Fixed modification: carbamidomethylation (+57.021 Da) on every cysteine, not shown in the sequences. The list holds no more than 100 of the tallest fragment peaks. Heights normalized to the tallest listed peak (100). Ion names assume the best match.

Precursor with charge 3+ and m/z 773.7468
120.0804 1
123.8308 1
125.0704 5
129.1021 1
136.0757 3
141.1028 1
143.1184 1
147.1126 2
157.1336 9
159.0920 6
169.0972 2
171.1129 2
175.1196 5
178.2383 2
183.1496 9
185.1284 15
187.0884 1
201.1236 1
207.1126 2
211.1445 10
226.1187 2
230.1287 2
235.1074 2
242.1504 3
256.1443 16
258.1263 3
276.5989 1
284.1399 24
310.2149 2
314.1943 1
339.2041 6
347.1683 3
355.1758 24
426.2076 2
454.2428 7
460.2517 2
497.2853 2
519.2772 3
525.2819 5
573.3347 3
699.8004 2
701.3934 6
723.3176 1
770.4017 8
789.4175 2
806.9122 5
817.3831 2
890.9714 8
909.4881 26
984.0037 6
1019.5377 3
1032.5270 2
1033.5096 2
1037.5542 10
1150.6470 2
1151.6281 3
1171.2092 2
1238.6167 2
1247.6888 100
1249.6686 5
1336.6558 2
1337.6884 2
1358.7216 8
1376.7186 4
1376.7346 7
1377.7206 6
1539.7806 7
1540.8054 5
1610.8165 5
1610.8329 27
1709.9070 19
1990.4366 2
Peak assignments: 136.0757 = immonium Y, 141.1028 = int. AP-CO, 143.1184 = int. AV-CO, 157.1336 = a2, 159.0920 = immonium W, 169.0972 = int. AP, 171.1129 = int. AV, 175.1196 = y1, 183.1496 = int. PI-CO, 185.1284 = b2, 207.1126 = int. AY-CO, 211.1445 = int. PI, 230.1287 = int. WA-CO, 235.1074 = int. AY, 242.1504 = int. IQ, 256.1443 = int. PW-CO, 258.1263 = int. WA, 284.1399 = int. PW, 339.2041 = int. PIQ, 347.1683 = y3, 355.1758 = int. APW, 454.2428 = int. PWAV, 460.2517 = y4, 519.2772 = y9++, 525.2819 = int. PWAVA, 573.3347 = y5, 701.3934 = y6, 770.4017 = y13++, 890.9714 = y16++, 909.4881 = y8, 984.0037 = y17++, 1019.5377 = y9-H2O, 1032.5270 = y18++, 1037.5542 = y9, 1150.6470 = y10, 1247.6888 = y11, 1358.7216 = y12-H2O, 1376.7346 = y12, 1539.7806 = y13, 1610.8329 = y14, 1709.9070 = y15
Plausible peptides:
1. ALAPWAVAYEPIQHAQLLGDR, confident
Modified residues: none | Error: +0.6 ppm | Explained intensity: 84% | Cleavages seen: 17 of 20 | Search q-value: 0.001 | Precursor neutral mass: 2318.219 Da

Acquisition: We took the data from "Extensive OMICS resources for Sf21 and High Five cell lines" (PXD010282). Organisms in this study: Spodoptera frugiperda and Trichoplusia ni. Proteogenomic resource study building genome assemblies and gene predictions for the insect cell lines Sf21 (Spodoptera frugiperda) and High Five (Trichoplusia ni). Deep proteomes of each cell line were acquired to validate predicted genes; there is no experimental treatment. Conditions of this sample: strain: High Five; material: cells; extract: tryptic peptides, high pH reversed-phase prefractionated; method: MaxQuant Andromeda peak list, HCD FTMS. Digestion enzyme: trypsin. Fragment m/z values are singly charged equivalents where a charge could be assigned, and as recorded otherwise.